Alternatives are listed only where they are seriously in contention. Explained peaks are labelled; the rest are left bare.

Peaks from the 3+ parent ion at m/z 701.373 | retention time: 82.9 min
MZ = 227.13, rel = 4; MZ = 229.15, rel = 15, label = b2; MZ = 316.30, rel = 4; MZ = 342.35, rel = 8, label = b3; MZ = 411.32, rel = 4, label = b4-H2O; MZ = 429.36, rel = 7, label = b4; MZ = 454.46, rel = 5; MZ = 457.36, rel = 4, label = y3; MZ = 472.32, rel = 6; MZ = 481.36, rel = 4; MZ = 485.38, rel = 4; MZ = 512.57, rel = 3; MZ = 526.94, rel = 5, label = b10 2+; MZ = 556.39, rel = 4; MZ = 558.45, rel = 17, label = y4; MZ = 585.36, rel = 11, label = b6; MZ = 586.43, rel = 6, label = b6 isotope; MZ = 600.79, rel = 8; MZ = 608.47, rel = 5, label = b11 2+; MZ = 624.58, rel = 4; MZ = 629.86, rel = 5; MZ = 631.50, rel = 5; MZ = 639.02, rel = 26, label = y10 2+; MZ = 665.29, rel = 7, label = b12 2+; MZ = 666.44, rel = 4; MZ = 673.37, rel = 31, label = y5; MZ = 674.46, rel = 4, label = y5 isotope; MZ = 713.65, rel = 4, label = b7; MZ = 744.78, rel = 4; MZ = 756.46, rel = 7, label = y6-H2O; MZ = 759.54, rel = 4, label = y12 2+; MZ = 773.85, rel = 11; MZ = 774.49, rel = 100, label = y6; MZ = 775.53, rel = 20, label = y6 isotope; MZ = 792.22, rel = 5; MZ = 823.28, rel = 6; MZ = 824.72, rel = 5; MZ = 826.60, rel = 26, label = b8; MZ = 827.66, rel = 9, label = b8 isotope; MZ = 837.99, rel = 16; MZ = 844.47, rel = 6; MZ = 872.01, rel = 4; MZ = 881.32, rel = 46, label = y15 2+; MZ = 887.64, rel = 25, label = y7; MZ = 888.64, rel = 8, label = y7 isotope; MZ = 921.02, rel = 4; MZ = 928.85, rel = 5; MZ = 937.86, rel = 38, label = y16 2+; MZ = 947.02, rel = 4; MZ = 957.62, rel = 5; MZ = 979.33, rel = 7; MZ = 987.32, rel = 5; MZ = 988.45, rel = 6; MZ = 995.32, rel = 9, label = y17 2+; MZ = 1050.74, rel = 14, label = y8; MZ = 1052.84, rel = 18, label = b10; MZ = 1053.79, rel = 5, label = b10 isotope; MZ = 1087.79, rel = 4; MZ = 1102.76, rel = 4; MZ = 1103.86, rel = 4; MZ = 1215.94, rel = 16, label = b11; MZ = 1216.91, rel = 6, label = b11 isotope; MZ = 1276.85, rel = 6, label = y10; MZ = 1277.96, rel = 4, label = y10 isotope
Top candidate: IDISGVKIPEYLTDTYFK, 99%
PTMs: none
Chemical formula: C99H152N20O30
Calculated mass: 2101.0983 Da
Matched intensity: 75%
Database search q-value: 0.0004
Neutral mass: 2101.097 Da
Residues whose order the peaks leave open: G5-V6, P9-E10, Y16-K18

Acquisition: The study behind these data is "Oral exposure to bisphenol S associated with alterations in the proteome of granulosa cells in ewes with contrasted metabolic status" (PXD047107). Organism(s): Ovis aries. The sample: strain: Ile-de-France; material: granulosa cells from preovulatory follicles; fraction: gel band 3. Peptides were produced with trypsin as the protease. Mass spectrometer: LTQ Orbitrap Velos. The fragment scans are low resolution (about ±0.5 m/z).